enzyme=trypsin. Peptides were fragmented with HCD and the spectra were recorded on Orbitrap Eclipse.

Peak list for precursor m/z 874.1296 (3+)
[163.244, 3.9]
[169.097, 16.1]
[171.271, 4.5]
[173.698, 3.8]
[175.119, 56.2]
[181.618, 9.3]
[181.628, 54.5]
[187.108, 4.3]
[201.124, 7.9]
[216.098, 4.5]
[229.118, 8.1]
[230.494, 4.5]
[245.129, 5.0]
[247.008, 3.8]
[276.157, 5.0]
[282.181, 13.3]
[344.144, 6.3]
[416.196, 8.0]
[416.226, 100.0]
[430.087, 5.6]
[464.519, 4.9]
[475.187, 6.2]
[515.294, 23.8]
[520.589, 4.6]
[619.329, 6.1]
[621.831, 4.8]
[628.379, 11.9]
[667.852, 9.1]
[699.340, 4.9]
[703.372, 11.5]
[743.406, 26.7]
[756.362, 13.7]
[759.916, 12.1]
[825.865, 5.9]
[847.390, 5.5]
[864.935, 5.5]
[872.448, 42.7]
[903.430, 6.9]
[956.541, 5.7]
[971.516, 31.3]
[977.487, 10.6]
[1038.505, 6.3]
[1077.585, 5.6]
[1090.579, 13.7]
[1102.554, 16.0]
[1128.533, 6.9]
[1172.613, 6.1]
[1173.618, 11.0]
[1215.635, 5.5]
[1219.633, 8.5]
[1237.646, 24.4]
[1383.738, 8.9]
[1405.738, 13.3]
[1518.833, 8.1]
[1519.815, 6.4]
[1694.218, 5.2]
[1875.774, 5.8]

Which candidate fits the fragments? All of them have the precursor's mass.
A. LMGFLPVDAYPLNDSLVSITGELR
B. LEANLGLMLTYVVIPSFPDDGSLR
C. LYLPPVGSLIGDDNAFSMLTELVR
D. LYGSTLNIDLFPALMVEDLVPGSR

Answer: D
Totals of matched b and y ions: 2 for A, 2 for B, 2 for C and 16 for D.

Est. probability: 99%
Marked peaks:
ion	m/z
y1	175.119
y4	416.226
y5	515.294
y6	628.379
y7	743.406
y8	872.448
y9	971.516
y10	1102.554
y11	1215.635
y13	1383.738
y22^2+	1172.613
b9	977.487
b10	1090.579
b11	1237.646
b13	1405.738
b14	1518.833
b11-H2O	1219.633
internal-PA	169.097
internal-ID-CO	201.124
internal-ID	229.118
internal-FP	245.129
internal-PAL	282.181
internal-VED	344.144
internal-MVED	475.187